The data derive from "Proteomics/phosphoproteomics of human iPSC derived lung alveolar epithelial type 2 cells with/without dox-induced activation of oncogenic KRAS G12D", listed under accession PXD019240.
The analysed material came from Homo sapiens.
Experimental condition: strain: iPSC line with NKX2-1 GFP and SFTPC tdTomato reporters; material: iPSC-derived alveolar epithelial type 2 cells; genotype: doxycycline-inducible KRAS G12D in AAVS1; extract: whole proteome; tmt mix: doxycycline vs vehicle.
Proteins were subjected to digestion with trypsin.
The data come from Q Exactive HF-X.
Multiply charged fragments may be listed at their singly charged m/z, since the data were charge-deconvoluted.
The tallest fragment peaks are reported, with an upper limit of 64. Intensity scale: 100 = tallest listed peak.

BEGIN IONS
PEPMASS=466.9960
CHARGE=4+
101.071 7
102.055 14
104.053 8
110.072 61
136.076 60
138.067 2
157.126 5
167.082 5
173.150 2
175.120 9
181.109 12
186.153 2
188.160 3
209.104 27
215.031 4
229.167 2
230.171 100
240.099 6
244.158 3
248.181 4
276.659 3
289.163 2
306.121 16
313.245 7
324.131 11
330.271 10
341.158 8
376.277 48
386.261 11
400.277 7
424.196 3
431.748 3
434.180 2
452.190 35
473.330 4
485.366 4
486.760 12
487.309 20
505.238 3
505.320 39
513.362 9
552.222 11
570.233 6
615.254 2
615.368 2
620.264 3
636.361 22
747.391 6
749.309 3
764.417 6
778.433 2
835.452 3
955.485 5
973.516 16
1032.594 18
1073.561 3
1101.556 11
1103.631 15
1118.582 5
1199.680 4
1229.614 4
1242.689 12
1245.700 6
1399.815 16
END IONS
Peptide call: HADQYK[+229.1629]EQMEK[+229.1629] (99%)
Molecular formula: C75[13C]8H131N19[15N]2O25S
Monoisotopic mass: 1863.9555 Da
Precursor mass error: -0.3 ppm
Explained intensity: 70%
Cleavages seen: 9 of 10
Source protein: Myosin-10 (MYH10, P35580)
Protein's organism: Homo sapiens
Precursor neutral mass: 1863.955 Da
Order not fixed by the main ion series: H1-A2
Peak annotations: 101.071 imm(Q) | 102.055 imm(E) | 104.053 imm(M) | 110.072 imm(H) | 136.076 imm(Y) | 181.109 a2 | 209.104 b2 | 230.171 whole tag | 244.158 y2-H2O^2 | 306.121 b3-H2O | 324.131 b3 | 376.277 y1 | 424.196 a4 | 434.180 b4-H2O | 452.190 b4 | 486.760 b6^2 | 487.309 y2-H2O | 505.320 y2 | 615.254 b5 | 615.368 int. K[+229.1629]EQ | 636.361 y3 | 747.391 y4-NH3 | 764.417 y4 | 778.433 int. QYK[+229.1629]E | 955.485 b6-NH3 | 1073.561 a7 | 1101.556 b7 | 1229.614 b8